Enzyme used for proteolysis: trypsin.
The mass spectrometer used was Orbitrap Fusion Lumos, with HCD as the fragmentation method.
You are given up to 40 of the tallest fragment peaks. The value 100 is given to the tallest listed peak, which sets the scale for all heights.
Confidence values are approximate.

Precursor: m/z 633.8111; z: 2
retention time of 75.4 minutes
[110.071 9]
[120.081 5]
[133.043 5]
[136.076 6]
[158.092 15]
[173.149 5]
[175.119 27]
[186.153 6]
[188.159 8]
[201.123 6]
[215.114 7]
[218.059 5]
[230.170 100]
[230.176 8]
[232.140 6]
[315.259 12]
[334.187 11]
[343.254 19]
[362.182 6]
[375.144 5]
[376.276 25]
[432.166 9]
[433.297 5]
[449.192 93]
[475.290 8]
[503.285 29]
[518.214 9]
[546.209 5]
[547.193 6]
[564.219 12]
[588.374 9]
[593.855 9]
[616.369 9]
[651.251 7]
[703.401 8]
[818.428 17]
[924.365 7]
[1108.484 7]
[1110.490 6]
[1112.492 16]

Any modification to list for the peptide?
Yes, record a TMT 6/10/11-plex tag on the N-terminus, carbamidomethylation on C2, deamidation on N5 and carbamidomethylation on C7.

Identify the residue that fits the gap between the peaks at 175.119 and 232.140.
Taking the difference yields 57.021, in agreement with glycine (G), residue mass 57.021.

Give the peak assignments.
imm(C(cam)) at 133.04 | y1-NH3+ at 158.09 | y1+ at 175.12 | internal IS at 201.12 | y2-NH3+ at 215.11 | internal GC[+57.0215] at 218.06 | intact tag at 230.17 | y2+ at 232.14 | a1+ at 315.26 | b1+ at 343.25 | y3-NH3+ at 375.14 | y4-NH3+ at 432.17 | y4+ at 449.19 | a2+ at 475.29 | b2+ at 503.29 | y5-NH3+ at 547.19 | y5+ at 564.22 | a3+ at 588.37 | b3+ at 616.37 | y6+ at 651.25 | b4+ at 703.40 | b5+ at 818.43 | y8+ at 924.37

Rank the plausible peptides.
[+229.1629]-LC[+57.0215]ISN[+0.9840]GC[+57.0215]GR
Confidence: confident
Other possibilities: none

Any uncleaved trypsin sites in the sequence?
None.

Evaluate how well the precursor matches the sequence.
We calculate m/z 633.8102, so the error is +1.4 ppm.